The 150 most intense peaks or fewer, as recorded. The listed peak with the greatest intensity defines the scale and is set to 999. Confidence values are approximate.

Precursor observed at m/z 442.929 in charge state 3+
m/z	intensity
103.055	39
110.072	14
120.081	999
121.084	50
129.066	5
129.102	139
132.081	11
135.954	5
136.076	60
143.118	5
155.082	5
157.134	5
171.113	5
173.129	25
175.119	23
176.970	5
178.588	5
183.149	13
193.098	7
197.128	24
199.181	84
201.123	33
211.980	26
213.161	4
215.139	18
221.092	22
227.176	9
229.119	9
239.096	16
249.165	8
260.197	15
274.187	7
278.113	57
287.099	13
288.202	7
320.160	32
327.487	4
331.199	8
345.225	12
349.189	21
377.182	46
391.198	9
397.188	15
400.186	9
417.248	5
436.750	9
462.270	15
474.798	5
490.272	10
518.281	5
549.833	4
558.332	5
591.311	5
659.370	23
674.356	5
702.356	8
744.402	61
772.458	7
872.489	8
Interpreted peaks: 175.119 y1+, 199.181 a2+, 227.176 b2+, 274.187 y2+, 345.225 y3+, 436.750 y8++, 558.332 y5+, 744.402 y7+, 872.489 y8+
Proposed sequence: LIDLKGENVAVR
Match confidence: 0.90
Chemical formula: C58H103N17O18; Monoisotopic mass: 1325.7667 Da; Cleavages seen: 7 of 11; From protein: Probable tRNA-dihydrouridine synthase 1 (dus1, P37567); Position in protein: 268-279; Protein's organism: Bacillus subtilis; Measured neutral mass: 1325.765 Da; Order taken from the database: D3-L4, G6-E7, N8-V9

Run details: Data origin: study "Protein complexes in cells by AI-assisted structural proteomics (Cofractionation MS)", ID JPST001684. Organism(s): Bacillus subtilis subsp. subtilis str. 168. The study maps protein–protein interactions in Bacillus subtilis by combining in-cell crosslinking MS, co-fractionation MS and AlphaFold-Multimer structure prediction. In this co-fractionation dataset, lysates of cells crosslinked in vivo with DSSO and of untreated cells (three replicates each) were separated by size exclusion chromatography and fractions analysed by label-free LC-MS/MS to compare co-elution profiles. Recorded for this sample: strain: 168. The proteins were cleaved with trypsin. Tandem mass spectra were obtained on Q Exactive.